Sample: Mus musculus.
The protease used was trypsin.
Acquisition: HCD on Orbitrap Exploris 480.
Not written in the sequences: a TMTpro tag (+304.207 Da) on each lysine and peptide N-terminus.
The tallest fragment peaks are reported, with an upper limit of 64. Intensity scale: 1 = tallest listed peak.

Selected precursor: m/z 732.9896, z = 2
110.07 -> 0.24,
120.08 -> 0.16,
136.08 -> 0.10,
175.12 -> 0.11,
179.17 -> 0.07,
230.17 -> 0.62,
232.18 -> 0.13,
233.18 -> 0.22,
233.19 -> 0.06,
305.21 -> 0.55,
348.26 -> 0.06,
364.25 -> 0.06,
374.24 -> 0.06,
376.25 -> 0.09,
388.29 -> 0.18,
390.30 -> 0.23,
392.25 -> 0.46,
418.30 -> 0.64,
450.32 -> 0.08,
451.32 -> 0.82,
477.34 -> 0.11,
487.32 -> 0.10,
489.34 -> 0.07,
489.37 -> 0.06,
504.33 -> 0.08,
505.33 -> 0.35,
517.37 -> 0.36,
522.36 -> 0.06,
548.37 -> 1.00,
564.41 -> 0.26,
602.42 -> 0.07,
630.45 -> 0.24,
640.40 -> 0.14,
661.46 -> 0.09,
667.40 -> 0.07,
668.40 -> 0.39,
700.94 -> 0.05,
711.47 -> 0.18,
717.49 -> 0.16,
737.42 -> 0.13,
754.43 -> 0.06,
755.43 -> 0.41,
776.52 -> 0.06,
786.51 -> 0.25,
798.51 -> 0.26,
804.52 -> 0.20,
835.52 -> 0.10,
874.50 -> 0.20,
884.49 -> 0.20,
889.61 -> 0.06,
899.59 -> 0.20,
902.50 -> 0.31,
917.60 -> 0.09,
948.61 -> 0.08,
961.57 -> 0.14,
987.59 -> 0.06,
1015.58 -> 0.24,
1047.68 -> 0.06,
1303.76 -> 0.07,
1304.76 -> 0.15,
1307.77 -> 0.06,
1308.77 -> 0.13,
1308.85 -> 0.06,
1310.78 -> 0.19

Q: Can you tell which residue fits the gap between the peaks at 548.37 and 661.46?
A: Observed 113.09, residue mass 113.08, matched to leucine or isoleucine (L/I).

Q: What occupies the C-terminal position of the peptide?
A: K (lysine).

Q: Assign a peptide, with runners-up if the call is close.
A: LVLSSLPK [0.99]

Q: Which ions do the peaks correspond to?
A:
* 451.32 = y1
* 548.37 = y2
* 661.46 = y3
* 835.52 = y5
* 948.61 = y6
* 1047.68 = y7
* 418.30 = b1
* 517.37 = b2
* 630.45 = b3
* 717.49 = b4
* 804.52 = b5
* 917.60 = b6
* 786.51 = b5-18
* 899.59 = b6-18
* 390.30 = a1
* 489.37 = a2
* 776.52 = a5
* 889.61 = a6
* 305.21 = tag ion
Likely co-fragmented peptide: SLYSFIK (2+, m/z 733.45): b2 505.33, y2 564.41, b3 668.40, y3 711.47, b4 755.43, y4 798.51, b5 902.50, y5 961.57, b6 1015.58